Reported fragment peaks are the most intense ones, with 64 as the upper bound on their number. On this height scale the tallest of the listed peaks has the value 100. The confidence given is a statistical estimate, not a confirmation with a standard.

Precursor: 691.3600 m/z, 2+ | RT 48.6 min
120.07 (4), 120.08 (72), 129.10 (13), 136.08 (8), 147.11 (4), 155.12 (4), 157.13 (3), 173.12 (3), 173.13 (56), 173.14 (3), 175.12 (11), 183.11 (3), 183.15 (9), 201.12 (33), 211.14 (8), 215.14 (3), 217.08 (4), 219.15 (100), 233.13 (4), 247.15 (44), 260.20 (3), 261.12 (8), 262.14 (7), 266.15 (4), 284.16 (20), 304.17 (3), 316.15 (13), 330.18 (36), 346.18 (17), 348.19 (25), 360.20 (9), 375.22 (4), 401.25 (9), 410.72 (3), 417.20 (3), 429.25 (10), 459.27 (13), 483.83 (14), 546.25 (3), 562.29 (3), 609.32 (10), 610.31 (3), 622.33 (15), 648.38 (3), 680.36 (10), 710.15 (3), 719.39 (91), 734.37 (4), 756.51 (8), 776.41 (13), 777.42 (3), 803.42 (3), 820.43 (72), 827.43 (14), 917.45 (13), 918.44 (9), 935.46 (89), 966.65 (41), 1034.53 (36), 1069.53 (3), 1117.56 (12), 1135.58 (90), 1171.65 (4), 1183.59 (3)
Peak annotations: imm F = 120.08, imm Y = 136.08, int. VT-CO = 173.13, y1 = 175.12, int. VT-H2O = 183.11, int. VT = 201.12, int. DT = 217.08, a2 = 219.15, int. PY-CO = 233.13, b2 = 247.15, int. PY = 261.12, int. TVD = 316.15, b3-H2O = 330.18, y3 = 346.18, b3 = 348.19, y6 2+ = 360.20, y7 2+ = 410.72, int. TVDT = 417.20, b4-H2O = 429.25, y4 = 459.27, b5 = 562.29, y5 = 622.33, y6 = 719.39, y7 = 820.43, y8-H2O = 917.45, y8 = 935.46, y9 = 1034.53, y10-H2O = 1117.56, y10 = 1135.58
Putative peptide: FVTVDTPYLGNR
Posterior probability: 99%
Lower-ranked matches: none
Modified residues: none
Chemical formula: C63H96N16O19
Monoisotopic mass: 1380.7038 Da
Precursor error: +1.2 ppm
Backbone bonds with an ion: 9 of 11
Protein's organism: Homo sapiens
Residues the ladder does not order: F1-V2, G10-N11

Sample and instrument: Sample species: Homo sapiens. The fragments were produced by HCD.